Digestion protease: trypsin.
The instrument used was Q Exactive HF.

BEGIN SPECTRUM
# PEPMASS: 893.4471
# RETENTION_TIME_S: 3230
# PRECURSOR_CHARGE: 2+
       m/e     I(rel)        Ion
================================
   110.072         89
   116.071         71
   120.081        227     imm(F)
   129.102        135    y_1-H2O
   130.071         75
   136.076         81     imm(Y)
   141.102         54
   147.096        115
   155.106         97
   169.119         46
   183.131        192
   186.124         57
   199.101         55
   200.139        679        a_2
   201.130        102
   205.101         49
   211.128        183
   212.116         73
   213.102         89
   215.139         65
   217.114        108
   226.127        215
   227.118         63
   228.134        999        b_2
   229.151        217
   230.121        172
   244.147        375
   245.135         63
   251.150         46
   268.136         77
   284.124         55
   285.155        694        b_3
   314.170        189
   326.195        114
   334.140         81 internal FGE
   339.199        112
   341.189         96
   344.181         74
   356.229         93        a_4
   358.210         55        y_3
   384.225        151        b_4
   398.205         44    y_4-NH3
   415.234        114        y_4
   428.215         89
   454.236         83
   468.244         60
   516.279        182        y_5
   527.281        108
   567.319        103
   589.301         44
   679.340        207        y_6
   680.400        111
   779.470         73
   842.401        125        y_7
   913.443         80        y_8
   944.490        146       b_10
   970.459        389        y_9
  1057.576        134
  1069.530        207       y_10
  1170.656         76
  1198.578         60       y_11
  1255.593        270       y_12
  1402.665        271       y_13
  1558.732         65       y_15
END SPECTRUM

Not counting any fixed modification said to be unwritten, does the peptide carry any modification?
None to report.

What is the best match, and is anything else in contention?
1. NIGVFGEVGAYYTGNPK: confident